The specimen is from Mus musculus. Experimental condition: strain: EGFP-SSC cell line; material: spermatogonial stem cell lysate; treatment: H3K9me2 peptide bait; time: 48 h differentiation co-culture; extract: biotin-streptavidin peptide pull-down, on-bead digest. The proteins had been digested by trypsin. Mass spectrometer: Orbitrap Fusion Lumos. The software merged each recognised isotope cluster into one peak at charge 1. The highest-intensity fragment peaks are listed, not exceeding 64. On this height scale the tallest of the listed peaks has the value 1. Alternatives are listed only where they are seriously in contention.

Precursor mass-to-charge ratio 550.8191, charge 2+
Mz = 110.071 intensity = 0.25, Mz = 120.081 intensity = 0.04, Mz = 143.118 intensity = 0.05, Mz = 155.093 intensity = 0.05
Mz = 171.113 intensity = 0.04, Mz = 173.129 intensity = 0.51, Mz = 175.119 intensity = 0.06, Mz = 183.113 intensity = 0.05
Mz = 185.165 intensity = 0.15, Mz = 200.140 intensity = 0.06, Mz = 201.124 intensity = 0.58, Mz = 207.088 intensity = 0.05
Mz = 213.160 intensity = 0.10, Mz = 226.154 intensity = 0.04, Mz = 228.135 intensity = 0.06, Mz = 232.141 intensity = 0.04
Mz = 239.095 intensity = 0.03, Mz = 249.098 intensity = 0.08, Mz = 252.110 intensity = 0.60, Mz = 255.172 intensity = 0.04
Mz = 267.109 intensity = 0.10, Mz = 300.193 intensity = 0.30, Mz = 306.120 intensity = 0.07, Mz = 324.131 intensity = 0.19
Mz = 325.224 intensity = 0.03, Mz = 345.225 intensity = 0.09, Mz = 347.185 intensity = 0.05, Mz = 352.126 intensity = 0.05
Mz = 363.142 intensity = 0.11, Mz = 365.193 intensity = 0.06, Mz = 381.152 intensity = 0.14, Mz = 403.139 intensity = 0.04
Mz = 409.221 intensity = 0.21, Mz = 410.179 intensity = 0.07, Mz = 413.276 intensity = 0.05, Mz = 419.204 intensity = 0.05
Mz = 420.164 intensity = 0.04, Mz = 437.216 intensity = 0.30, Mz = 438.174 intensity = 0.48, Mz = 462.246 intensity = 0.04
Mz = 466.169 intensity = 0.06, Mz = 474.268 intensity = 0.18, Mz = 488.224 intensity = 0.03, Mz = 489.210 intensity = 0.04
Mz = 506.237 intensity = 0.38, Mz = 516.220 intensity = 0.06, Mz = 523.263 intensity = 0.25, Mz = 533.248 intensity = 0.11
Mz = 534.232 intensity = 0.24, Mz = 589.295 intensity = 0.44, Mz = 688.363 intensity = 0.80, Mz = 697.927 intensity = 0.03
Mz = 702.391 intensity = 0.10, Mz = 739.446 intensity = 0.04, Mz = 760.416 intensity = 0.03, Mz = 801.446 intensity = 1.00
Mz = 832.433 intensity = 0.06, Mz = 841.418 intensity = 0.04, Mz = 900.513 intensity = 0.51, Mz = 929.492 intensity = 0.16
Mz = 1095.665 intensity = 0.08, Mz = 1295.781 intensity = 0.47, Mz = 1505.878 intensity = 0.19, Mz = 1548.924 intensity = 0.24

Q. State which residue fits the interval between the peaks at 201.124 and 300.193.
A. The spacing of 99.069 matches valine (V), whose residue mass is 99.068.

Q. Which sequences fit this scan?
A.
1. SLVLVDELGR, probability 99%

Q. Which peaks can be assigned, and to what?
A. 143.118: internal LG-CO, 171.113: internal LG, 173.129: a2, 175.119: y1, 183.113: b2-H2O, 185.165: internal LV-CO, 201.124: b2, 213.160: internal LV, 232.141: y2, 300.193: b3, 345.225: y3, 413.276: b4, 474.268: y4, 589.295: y5, 688.363: y6, 801.446: y7, 900.513: y8

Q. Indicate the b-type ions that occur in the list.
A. b2, b3 and b4.

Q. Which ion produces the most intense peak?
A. The signal at m/z 801.446 corresponds to y7, namely the last 7 residues (LVDELGR), charge 1+.

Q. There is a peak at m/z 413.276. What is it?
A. The m/z 413.276 peak is b4, meaning the first 4 residues (SLVL), charge 1+.